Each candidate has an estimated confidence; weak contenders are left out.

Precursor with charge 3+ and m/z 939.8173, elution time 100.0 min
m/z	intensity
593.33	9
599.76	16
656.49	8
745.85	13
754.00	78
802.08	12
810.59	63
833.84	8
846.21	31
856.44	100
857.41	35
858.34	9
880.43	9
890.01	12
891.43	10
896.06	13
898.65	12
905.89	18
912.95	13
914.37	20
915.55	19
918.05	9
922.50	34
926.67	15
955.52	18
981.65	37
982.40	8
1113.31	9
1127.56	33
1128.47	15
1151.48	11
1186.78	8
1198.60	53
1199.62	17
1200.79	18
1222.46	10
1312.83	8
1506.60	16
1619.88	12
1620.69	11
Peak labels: 856.44: y8+, 955.52: y9+, 1127.56: y11+, 1198.60: y12+, 599.76: y12++, 656.49: y13++, 833.84: y17++, 891.43: y18++, 1113.31: y23++, 1186.78: y24++, 593.33: b5+, 1151.48: b11+, 1222.46: b12+, 1506.60: b15+, 754.00: b15++, 1619.88: b16+, 810.59: b16++, 846.21: b17++, 981.65: b20++, 1200.79: b24++, 918.05: y19-H2O++, 857.41: y8+ 13C, 1128.47: y11+ 13C, 1199.62: y12+ 13C, 1620.69: b16+ 13C
Plausible peptides:
1) ALFNFGDSLADAGNLIAN[Deamidated]GVPDILATAR (0.90)
Elemental formula: C125H197N33O41
Calculated monoisotopic mass: 2816.4345 Da
Backbone bonds with an ion: 11 of 27
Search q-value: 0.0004
Measured neutral mass: 2816.430 Da

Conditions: The protease here was trypsin. The data were collected using CID fragmentation. MS2 resolution: low (0.5 m/z tolerance).